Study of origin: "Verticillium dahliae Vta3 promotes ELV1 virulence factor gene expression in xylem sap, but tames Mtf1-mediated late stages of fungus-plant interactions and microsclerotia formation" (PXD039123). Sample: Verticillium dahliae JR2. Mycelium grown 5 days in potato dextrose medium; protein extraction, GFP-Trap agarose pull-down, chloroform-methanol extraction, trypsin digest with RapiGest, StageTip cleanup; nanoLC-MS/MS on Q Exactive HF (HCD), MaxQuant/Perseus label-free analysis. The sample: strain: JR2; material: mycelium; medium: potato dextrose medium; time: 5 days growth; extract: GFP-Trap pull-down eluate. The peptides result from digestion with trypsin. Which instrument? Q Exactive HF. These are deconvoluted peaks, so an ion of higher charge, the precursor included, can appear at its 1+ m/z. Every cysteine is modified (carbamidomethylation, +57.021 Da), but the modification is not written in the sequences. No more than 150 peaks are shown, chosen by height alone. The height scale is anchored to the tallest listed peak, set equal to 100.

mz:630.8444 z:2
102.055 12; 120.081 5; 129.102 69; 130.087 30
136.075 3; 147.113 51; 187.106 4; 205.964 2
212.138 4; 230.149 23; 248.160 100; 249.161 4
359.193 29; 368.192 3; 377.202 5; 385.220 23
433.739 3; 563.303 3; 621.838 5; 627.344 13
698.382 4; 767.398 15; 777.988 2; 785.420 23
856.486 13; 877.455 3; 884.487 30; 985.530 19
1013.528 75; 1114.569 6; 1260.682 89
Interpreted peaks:
m/z 147.113: y1 +K
m/z 248.160: y2 +T
m/z 377.202: y3 +E
m/z 563.303: y5 +SV
m/z 385.220: b3 +RID
m/z 627.344: b5 +LE
m/z 698.382: b6 +A
m/z 785.420: b7 +S
m/z 884.487: b8 +V
m/z 1013.528: b9 +E
m/z 1114.569: b10 +T
m/z 129.102: y1-H2O
m/z 130.087: y1-NH3
m/z 230.149: y2-H2O
m/z 359.193: y3-H2O
m/z 368.192: b3-NH3
m/z 767.398: b7-H2O
m/z 433.739: b8-H2O++
m/z 856.486: a8
m/z 985.530: a9
m/z 621.838: p-H2O++
m/z 1260.682: p
m/z 187.106: int(SV)
m/z 102.055: immonium E
m/z 249.161: y2 M+1
Peptide matches:
  RIDLEASVETK (99%)
Theoretical neutral mass: 1259.6721 Da
Mass error: +1.7 ppm
Explained intensity: 97%
Bonds covered: 7 of 10
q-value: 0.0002
Source protein: Clustered mitochondria protein homolog (CLU1, A0A444RVN0)
Position in protein: 546-556
Taxon: Verticillium dahliae
Order not fixed by the main ion series: R1-D3, L4-E5